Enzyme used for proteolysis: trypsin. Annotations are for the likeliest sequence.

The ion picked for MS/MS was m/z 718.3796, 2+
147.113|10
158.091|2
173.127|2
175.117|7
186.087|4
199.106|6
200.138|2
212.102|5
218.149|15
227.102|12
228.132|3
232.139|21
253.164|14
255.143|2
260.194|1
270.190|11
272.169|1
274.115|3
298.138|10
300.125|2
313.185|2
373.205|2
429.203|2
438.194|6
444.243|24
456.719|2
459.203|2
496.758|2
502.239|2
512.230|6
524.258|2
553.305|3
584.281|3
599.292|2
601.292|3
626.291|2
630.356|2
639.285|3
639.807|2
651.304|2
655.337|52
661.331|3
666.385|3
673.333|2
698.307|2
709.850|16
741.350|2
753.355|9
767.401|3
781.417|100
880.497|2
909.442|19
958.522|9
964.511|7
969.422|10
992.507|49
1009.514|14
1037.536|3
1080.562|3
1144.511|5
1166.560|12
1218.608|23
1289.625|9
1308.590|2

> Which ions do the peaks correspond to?
147.113,y1
218.149,y2
444.243,y4
655.337,y6
1166.560,y11
270.190,b2
553.305,b5
666.385,b6
781.417,b7
992.507,b9
496.758,b9 2+
1218.608,b11
1289.625,b12
200.138,y2-H2O
253.164,b2-NH3
601.292,b11-NH3 2+
964.511,a9
709.850,parent-NH3 2+
199.106,internal-PE-CO
212.102,internal-PN
227.102,internal-PE
298.138,internal-PEA
438.194,internal-PNPE
512.230,internal-PGEID

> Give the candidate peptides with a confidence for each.
LRPGEIDPNPEAK (0.99)